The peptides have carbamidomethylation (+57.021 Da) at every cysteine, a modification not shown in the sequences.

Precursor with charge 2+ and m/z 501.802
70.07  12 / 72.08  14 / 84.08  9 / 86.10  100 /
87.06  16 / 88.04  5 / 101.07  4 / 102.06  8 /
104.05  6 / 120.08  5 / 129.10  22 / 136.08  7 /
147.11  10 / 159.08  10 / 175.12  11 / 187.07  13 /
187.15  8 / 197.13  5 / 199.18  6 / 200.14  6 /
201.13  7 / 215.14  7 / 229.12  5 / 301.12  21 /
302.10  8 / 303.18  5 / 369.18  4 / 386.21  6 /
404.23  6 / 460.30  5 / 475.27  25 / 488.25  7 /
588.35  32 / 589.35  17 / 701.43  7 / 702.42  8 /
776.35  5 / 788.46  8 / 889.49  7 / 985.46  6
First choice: LTDQVSVIK - long shot, 35%; or LTAEQLSLK - long shot, 5%
Observed mass: 1001.589 Da
Fragment matches under the best match: 72.08 Imm-V; 84.08 Imm-K-NH3; 86.10 Imm-L/I; 88.04 Imm-D; 101.07 Imm-Q; 129.10 y1-H2O; 147.11 y1; 187.15 a2; 197.13 b2-H2O; 215.14 b2; 386.21 y7-NH3^2; 788.46 y7; 889.49 y8

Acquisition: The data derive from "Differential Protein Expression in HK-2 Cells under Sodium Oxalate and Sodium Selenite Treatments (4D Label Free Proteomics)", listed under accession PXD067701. Biological source: Homo sapiens. Digestion of the proteins employed trypsin. These are HCD spectra acquired on Q Exactive.